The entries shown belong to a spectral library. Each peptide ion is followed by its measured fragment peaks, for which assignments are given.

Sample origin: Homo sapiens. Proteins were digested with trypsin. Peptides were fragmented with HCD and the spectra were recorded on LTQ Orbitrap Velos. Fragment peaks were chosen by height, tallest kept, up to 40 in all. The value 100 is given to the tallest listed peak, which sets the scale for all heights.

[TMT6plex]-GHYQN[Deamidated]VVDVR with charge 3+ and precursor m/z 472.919
m/z 101.071 I 14 immonium Q
m/z 110.071 I 27 immonium H
m/z 116.071 I 6
m/z 136.076 I 84 immonium Y
m/z 142.098 I 8
m/z 158.093 I 12 y1-NH3
m/z 175.119 I 42 y1
m/z 181.097 I 5
m/z 187.108 I 13 int(N[Deamidated]V-CO)
m/z 198.632 I 38
m/z 212.629 I 12 b2 2+
m/z 215.103 I 11 int(N[Deamidated]V)
m/z 230.170 I 24 whole tag
m/z 257.161 I 14 y2-NH3
m/z 259.197 I 5 a1
m/z 274.188 I 100 y2
m/z 287.192 I 33 b1
m/z 302.674 I 8
m/z 344.213 I 6
m/z 358.190 I 6 b4 2+
m/z 372.202 I 5
m/z 380.261 I 5
m/z 389.214 I 5 y3
m/z 396.256 I 45 a2
m/z 407.190 I 5 b5-NH3 2+
m/z 415.287 I 5
m/z 415.704 I 5 b5 2+
m/z 424.251 I 85 b2
m/z 443.282 I 12
m/z 445.120 I 14
m/z 445.615 I 13
m/z 488.284 I 6 y4
m/z 542.350 I 8
m/z 559.319 I 12 a3
m/z 587.314 I 13 b3
m/z 587.351 I 13 y5
m/z 671.393 I 12
m/z 702.378 I 8 y6
m/z 787.447 I 8
m/z 790.455 I 5
Estimated confidence: 99%